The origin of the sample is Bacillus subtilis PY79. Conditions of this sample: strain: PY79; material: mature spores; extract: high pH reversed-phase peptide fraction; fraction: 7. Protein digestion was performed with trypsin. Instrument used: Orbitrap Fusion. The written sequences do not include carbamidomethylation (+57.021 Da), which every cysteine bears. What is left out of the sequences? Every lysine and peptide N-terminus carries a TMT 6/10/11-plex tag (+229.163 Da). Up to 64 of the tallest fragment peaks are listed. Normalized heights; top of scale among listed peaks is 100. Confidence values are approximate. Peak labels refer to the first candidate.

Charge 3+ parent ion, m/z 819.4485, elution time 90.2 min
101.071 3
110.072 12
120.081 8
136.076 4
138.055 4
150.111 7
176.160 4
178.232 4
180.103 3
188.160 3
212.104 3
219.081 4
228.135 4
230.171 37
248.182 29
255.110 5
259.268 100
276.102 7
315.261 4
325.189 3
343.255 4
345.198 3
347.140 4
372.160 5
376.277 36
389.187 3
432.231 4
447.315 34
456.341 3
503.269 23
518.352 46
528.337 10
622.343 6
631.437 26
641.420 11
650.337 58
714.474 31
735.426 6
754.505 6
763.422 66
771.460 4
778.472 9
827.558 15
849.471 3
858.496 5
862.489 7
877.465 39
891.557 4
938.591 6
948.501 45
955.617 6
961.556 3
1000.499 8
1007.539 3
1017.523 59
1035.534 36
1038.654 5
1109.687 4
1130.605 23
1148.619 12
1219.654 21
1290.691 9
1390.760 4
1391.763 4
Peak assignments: y1 (376.277) | y2 (447.315) | y3 (518.352) | y4 (631.437) | y5 (778.472) | y6 (891.557) | b1 (345.198) | b2 (432.231) | b3 (503.269) | b4 (650.337) | b5 (763.422) | b6 (877.465) | b7 (948.501) | b8 (1035.534) | b9 (1148.619) | b10 (1219.654) | b11 (1290.691) | y5-CH4SO (714.474) | y6-CH4SO (827.558) | y7-CH4SO (955.617) | b8-H2O (1017.523) | b9-H2O (1130.605) | a4 (622.343) | a5 (735.426) | a6 (849.471) | a8 (1007.539) | internal-AM[+15.9949] (219.081) | internal-LN (228.135) | internal-M[+15.9949]Q (276.102) | internal-AM[+15.9949]Q (347.140) | internal-M[+15.9949]QL (389.187) | Imm-Q (101.071) | Imm-F (120.081) | whole tag (230.171)
Candidates, best first:
- DSAFLNASLAAM[+15.9949]QLM[+15.9949]IAAK (confidence 0.99)
PTMs: oxidation on M12 and oxidation on M15
Elemental formula: C102[13C]8H184N24[15N]2O32S2
Calculated mass: 2455.3220 Da
Matched intensity: 72%
Cleavages seen: 17 of 18
Protein match: Putative NAD(P)H nitroreductase YodC (yodC, P81102)
Location: 127-145
Protein's organism: Bacillus subtilis
Neutral mass: 2455.324 Da
Residues the ladder does not order: M12-Q13